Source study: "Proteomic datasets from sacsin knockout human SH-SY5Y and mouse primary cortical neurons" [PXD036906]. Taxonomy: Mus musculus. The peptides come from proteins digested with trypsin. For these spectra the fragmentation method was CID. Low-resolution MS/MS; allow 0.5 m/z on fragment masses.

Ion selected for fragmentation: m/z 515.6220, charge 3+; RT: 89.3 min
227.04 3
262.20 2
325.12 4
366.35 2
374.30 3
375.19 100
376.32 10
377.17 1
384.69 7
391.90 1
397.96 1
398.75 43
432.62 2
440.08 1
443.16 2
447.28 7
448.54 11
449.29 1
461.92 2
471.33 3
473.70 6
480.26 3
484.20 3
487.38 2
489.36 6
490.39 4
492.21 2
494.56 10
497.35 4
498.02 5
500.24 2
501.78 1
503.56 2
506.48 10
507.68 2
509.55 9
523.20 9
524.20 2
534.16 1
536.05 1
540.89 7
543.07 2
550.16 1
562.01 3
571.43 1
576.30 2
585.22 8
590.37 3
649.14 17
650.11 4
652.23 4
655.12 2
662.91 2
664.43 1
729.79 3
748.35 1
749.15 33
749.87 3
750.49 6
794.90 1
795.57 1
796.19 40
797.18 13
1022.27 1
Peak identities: y4(2+) at 375.19; b4(2+) at 398.75; b4 at 796.19; y4 at 749.15; b3 at 649.14; b4+i at 797.18; y5(2+) at 448.54; precursor-H2O(3+) at 509.55; y2 at 523.20; b7(2+) at 585.22; b5(2+) at 447.28; b3+i at 650.11; y3 at 652.23; y2+i at 524.20
Likeliest peptide: (+229.16)-YQQFPEFK(+229.16) - confident, 99%
Mods: a TMT 6/10/11-plex tag on the N-terminus and a TMT 6/10/11-plex tag on K8
Calculated monoisotopic mass: 1543.8441 Da
Mass error: +0.1 ppm
Matched intensity: 66%
Bonds covered: 5 of 7
Source protein: Heme A synthase COX15 (Cox15, Q8BJ03)
Location: 127-134
Residues whose order the peaks leave open: Y1-Q3